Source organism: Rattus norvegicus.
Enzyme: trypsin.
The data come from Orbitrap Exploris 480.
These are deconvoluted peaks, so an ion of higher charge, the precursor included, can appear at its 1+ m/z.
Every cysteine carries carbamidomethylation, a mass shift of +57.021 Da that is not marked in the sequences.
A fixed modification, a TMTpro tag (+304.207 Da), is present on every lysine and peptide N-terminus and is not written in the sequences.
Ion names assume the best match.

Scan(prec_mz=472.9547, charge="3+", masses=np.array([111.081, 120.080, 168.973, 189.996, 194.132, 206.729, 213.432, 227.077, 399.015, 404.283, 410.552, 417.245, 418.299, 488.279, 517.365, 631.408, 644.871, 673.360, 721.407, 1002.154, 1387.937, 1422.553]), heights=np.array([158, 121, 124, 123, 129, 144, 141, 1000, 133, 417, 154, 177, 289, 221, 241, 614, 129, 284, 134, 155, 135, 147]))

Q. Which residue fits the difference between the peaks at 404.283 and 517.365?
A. For a gap of 113.082, the match is leucine or isoleucine (L/I), with residue mass 113.084.

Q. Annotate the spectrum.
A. b1+ = 404.283 | y3+ = 417.245 | y4+ = 488.279 | b2+ = 517.365 | b3+ = 631.408 | y6+ = 673.360

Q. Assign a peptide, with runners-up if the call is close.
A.
#1 VLNLGQALER (99%)

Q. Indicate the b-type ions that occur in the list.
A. b1, b2 and b3.

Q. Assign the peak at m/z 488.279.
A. m/z 488.279 is labelled y4+, which refers to the last 4 residues (ALER), charge 1+.

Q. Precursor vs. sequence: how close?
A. The deviation from the calculated m/z of 472.9546 is +0.1 ppm.

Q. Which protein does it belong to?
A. THO complex subunit 2 (Thoc2, A0A0G2K8V3), residues 1137 to 1146; number of other genes with the same peptide: 1.